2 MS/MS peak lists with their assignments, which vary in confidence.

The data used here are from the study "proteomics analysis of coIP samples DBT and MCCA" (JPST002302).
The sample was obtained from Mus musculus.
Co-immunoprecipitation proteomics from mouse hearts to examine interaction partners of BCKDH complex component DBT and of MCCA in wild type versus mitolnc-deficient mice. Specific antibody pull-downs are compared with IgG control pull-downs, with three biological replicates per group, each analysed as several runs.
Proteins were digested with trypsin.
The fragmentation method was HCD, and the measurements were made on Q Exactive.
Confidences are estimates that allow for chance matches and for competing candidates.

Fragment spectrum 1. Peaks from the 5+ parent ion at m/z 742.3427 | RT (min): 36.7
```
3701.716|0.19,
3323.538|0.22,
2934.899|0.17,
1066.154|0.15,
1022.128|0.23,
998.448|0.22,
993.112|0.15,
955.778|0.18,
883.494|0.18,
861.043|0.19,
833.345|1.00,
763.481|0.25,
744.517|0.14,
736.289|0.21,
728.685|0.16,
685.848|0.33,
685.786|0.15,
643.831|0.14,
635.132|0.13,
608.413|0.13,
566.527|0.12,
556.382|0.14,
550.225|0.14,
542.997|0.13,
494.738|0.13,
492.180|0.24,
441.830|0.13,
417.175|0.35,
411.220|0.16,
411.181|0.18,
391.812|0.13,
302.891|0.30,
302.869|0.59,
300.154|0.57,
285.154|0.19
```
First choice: VEAVNMAEGIIHDTETKM[Oxidation]EEFKDQLPADEC[Carbamidomethyl]NK [30%] / VEAVNM[Oxidation]AEGIIHDTETKMEEFKDQLPADEC[Carbamidomethyl]NK [30%]
Precursor neutral mass: 3706.677 Da
Annotated peaks (best match): internal AVN (285.154), b(3) (300.154), y(7)²⁺ (417.175), y(4) (550.225), y(6) (736.289), y(7) (833.345), y(21)³⁺ (861.043), y(25)³⁺ (998.448), y(26)³⁺ (1022.128)

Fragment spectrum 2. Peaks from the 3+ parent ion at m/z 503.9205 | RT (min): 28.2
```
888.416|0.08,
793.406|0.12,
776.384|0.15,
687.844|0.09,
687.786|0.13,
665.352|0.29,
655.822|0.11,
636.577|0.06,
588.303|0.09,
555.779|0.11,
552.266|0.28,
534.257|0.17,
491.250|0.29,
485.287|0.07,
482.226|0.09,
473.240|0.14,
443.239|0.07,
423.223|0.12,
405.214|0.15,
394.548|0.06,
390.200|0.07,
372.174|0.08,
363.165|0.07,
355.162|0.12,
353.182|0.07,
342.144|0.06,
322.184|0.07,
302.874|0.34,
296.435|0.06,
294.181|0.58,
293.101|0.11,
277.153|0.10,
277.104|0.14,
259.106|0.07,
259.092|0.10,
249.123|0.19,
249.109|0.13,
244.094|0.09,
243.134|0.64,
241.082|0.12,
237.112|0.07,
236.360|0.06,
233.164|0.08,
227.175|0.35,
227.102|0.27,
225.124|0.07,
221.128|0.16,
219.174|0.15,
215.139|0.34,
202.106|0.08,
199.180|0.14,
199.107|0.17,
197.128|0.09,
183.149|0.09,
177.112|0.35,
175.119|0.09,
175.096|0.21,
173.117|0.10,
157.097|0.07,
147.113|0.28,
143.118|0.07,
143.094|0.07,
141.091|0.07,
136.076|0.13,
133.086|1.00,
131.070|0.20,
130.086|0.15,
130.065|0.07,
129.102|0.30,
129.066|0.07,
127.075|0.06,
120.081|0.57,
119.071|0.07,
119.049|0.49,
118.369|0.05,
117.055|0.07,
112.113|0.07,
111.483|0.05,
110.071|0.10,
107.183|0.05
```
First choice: IEFTPEQIEEFK [99%]
Mass error: -0.1 ppm
Precursor neutral mass: 1508.740 Da
Annotated peaks: imm F (120.081), y(1)-H2O (129.102), y(1)-NH3 (130.086), y(1) (147.113), a(2) (215.139), b(2)-H2O (225.124), b(2) (243.134), y(2)-NH3 (277.153), y(2) (294.181), internal PEQ (355.162), internal IEE (372.174), b(3) (390.200), y(3)-H2O (405.214), y(3) (423.223), b(4)-H2O (473.240), b(4) (491.250), y(4)-H2O (534.257), y(4) (552.266), b(5) (588.303), y(5) (665.352), y(6)-NH3 (776.384), y(6) (793.406)